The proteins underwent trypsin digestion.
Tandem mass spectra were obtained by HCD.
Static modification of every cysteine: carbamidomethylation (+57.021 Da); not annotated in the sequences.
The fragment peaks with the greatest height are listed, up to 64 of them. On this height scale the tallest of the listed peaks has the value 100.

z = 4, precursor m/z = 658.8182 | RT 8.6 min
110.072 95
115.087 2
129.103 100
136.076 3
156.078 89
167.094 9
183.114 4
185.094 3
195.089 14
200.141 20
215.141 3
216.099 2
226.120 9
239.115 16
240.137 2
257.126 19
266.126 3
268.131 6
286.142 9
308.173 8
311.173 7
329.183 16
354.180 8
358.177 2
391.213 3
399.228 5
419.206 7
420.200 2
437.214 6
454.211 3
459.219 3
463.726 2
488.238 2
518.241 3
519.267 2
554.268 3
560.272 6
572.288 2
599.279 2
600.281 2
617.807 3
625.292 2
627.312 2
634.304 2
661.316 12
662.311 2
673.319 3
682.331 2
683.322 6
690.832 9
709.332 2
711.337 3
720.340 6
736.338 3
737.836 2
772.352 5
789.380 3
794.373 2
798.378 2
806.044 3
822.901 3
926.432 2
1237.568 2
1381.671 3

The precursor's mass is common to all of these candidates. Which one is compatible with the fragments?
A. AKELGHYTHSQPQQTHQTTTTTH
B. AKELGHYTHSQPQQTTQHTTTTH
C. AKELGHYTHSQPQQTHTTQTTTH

Pick A, AKELGHYTHSQPQQTHQTTTTTH. Matched b and y ions: 14 for A, 12 for B and 12 for C.

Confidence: 0.99
Peak assignments:
y1: 156.078
y2: 257.126
y3: 358.177
y4: 459.219
y5: 560.272
y6: 661.316
y7: 789.380
y8: 926.432
y8++: 463.726
y12++: 690.832
y14++: 798.378
b2: 200.141
b3: 329.183
b9++: 519.267
y2-H2O: 239.115
y7-NH3: 772.352
y12-NH3++: 682.331
b2-NH3: 183.114
b3-H2O: 311.173
b7-H2O++: 391.213
b10-NH3++: 554.268
b11-H2O++: 617.807
internal GH-CO: 167.094
internal GH: 195.089
internal SQ: 216.099
internal QP: 226.120
internal HQ: 266.126
internal LGH: 308.173
internal QPQ: 354.180
internal ELGH: 437.214
imm H: 110.072
imm Y: 136.076